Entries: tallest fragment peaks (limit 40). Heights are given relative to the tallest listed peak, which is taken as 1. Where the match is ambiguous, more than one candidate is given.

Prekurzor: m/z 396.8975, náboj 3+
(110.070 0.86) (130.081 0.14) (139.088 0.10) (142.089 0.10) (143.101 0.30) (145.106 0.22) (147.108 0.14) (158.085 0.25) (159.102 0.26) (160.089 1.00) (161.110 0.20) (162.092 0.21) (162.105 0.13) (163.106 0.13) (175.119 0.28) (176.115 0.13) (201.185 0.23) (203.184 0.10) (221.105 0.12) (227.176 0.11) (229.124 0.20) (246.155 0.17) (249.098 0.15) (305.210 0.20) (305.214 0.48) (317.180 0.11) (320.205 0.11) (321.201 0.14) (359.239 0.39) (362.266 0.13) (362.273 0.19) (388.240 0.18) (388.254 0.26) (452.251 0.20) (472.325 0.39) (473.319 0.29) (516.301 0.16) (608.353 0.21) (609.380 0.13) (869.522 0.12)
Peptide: [+304.2054]-M[+15.9949]QHLIAR (very strong)
Modifications: an iTRAQ 8-plex tag on the N-terminus and oxidation on M1
Elemental formula: C44[13C]7H89N16[15N]O13S
Theoretical neutral mass: 1187.6752 Da
Error: -3.8 ppm
Matched intensity: 31%
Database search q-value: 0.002
Source protein: Pyruvate kinase PKM (Pkm, P52480)
Position in protein: 377-383
Species: Mus musculus
Precursor neutral mass: 1187.671 Da
Peaks accounted for: 110.070 H immonium; 175.119 y1; 246.155 y2; 305.214 intact tag; 359.239 y3; 452.251 b1; 472.325 y4; 609.380 y5

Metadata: Taxonomy: Mus musculus. Sample conditions: material: cultured fibroblast cells; time: 24 h treatment; medium: DMEM with 10% fetal bovine serum; mixed in run: normal NIH-3T3 and Ras-transformed NIH-3T3 cells treated with vehicle (DMSO), geldanamycin, PU-H71 or pochoxime A. Enzyme used for proteolysis: trypsin. Analysis was carried out on TripleTOF 5600.